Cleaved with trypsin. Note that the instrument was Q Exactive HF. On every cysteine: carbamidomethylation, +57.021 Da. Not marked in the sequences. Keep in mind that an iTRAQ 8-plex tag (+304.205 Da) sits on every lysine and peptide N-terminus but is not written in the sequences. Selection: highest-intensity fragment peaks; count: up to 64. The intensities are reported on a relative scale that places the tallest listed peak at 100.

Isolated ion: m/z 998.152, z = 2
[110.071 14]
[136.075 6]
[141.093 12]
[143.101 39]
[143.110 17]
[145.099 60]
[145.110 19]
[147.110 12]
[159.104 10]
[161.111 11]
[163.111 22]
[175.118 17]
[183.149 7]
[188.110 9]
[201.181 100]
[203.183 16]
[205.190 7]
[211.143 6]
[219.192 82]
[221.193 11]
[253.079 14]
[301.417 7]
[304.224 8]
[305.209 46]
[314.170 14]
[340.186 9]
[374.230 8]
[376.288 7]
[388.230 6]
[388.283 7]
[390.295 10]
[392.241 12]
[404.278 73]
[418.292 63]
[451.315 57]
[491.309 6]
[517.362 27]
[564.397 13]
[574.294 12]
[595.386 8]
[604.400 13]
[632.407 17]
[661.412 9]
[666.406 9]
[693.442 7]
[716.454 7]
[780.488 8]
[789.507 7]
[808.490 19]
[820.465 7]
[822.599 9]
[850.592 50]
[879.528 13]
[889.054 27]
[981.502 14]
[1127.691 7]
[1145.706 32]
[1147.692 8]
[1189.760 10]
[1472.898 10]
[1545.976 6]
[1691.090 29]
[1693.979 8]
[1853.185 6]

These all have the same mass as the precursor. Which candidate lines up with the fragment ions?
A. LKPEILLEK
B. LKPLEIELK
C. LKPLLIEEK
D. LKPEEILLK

Answer: B

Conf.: 98%
Annotated peaks: 305.209 (whole tag), 340.186 (internal-PLE), 390.295 (a1), 418.292 (b1), 451.315 (y1), 564.397 (y2), 595.386 (b5++), 693.442 (y3), 716.454 (b7++), 780.488 (y8-H2O++), 789.507 (y8++), 822.599 (a2), 850.592 (b2), 1127.691 (y7-H2O), 1145.706 (y7), 1189.760 (b5)